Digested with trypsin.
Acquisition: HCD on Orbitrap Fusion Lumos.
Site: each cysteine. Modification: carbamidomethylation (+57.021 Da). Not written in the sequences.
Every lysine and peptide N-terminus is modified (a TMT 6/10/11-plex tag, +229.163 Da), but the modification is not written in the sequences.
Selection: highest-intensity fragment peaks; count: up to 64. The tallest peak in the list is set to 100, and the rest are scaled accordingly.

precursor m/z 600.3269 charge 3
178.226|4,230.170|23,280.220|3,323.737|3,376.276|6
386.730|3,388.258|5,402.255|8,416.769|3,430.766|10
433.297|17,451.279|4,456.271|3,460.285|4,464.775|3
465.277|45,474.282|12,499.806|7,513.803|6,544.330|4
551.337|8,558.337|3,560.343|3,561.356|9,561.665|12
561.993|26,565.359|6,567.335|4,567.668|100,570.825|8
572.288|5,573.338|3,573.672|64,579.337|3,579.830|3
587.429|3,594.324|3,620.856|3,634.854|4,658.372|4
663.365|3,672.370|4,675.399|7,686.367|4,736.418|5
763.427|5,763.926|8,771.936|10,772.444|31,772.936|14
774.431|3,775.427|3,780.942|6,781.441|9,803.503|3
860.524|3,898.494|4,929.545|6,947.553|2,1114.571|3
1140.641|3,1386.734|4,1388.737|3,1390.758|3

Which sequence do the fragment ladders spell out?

For precursor m/z 600.3269 and charge 3+: neutral mass 1797.959 Da.

From a start of water plus a proton (19.018), the y ions read from the C-terminal end:
y1 376.276: +357.258 = K(+229.16)
y2 433.297: +57.021 = G
y3 561.356: +128.059 = Q
y4 675.399: +114.043 = N
Spacing between the final y ion and MH+: 1123.57 = a gap of unknown composition

b series, read from the N-terminus, starting from a proton (1.007):
b1 587.429: +586.422 = K(+229.16) with the terminal +229.16
b3 803.503: +216.074 = a gap that may be D + T, or E + S (this step gives no order)
b4 860.524: +57.021 = G

The complement of y 675.399 lies 264.05 from b 860.524: a gap of unknown composition

That gives K<216.074>G<264.05>NQGK; these steps do not settle the rest.

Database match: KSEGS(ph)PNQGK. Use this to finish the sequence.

SE accounts for the 216.074 gap (calc. 216.075).
S(ph)P accounts for the 264.05 gap (calc. 264.051).
The peptide's calculated mass is 1797.959 Da.

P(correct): 99%
What each peak is:
* 230.17 = cleaved tag
* 376.28 = y1
* 386.73 = y5^2
* 402.26 = b3^2
* 430.77 = b4^2
* 433.30 = y2
* 465.28 = b5-H3PO4^2
* 513.80 = b6-H3PO4^2
* 544.33 = y3-NH3
* 561.36 = y3
* 567.67 = p-H3PO4^3
* 570.83 = b7-H3PO4^2
* 587.43 = b1
* 594.32 = p-H2O^3
* 634.85 = b8-H3PO4^2
* 658.37 = y4-NH3
* 663.37 = b9-H3PO4^2
* 675.40 = y4
* 803.50 = b3
* 860.52 = b4
* 898.49 = y7-H3PO4
* 929.55 = b5-H3PO4
* 1114.57 = y9-H3PO4
* 1140.64 = b7-H3PO4